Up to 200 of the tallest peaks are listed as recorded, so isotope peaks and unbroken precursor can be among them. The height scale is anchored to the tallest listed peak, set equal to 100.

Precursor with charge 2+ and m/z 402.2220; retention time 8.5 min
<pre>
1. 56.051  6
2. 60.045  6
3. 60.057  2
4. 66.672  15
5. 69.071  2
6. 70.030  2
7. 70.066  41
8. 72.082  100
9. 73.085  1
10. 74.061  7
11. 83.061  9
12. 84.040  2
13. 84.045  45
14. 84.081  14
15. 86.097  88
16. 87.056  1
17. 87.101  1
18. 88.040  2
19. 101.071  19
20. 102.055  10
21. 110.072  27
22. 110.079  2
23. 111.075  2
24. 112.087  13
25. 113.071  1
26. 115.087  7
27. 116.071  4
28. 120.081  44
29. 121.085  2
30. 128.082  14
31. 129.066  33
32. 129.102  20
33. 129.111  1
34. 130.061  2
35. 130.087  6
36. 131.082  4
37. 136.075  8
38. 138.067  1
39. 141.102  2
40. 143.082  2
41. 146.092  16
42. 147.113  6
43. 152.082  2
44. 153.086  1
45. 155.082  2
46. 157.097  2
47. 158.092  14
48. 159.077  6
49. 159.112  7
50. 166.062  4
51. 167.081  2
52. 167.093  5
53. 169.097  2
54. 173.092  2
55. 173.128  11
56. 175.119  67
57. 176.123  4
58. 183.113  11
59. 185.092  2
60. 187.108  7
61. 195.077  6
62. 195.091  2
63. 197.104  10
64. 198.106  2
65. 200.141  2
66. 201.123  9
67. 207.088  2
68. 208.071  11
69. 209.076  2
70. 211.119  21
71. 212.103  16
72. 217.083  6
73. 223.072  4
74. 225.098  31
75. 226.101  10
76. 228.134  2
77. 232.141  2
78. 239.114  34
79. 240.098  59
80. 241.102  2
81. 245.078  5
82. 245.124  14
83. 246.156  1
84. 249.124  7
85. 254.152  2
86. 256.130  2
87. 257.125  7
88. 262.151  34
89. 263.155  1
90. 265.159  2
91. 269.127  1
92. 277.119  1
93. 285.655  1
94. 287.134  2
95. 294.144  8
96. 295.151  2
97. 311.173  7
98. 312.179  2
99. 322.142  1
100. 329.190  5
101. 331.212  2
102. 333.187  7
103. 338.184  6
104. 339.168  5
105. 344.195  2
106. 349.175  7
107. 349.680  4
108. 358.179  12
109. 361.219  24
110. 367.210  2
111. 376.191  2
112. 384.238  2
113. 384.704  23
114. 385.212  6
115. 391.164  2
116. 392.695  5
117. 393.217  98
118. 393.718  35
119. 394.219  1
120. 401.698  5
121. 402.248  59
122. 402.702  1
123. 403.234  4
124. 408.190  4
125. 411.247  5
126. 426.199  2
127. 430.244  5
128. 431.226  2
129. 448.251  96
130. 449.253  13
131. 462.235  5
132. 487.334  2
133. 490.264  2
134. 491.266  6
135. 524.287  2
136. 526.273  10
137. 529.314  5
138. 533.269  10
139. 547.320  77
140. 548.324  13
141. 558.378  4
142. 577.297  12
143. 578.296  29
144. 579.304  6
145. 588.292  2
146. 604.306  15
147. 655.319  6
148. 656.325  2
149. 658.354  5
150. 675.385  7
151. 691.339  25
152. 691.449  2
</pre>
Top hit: QQVSVSR
Estimated probability: 0.99
Modifications: none; Precursor mass error: -0.3 ppm; Backbone bonds with an ion: 6 of 6; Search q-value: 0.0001; Source protein: Molybdopterin oxidoreductase, iron-sulfur binding subunit (MXAN_6079, Q1CZF9); Position in protein: 851-857; Organism: Myxococcus xanthus; Neutral mass: 802.429 Da; Order taken from the database: none
What each peak is:
175.119  y1
262.151  y2
361.219  y3
448.251  y4
547.320  y5
675.385  y6
257.125  b2
158.092  y1-NH3
245.124  y2-NH3
344.195  y3-NH3
430.244  y4-H2O
431.226  y4-NH3
529.314  y5-H2O
265.159  y5-H2O++
658.354  y6-NH3
329.190  y6-H2O++
239.114  b2-H2O
240.098  b2-NH3
338.184  b3-H2O
339.168  b3-NH3
426.199  b4-NH3
524.287  b5-H2O
101.071  a1
393.217  precursor-H2O++
159.112  int. VS-CO
169.097  int. VS-H2O
187.108  int. VS
200.141  int. QV-CO
228.134  int. QV
60.045  S immonium
72.082  V immonium
84.045  Q-NH3 immonium
112.087  R-NH3 immonium
73.085  V immonium 13C
176.123  y1 13C
241.102  b2-NH3 13C
263.155  y2 13C
393.718  precursor-H2O++ 13C
394.219  precursor-H2O++ 13C2
449.253  y4 13C
548.324  y5 13C

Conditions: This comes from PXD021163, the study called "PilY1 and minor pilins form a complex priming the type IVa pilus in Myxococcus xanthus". The sample is from Myxococcus xanthus DK 1622. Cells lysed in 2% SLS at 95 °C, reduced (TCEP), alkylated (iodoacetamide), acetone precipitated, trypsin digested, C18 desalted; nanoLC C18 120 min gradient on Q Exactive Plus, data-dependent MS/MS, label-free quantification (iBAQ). Conditions of this sample: strain: DK1622 derivative. Digested with trypsin.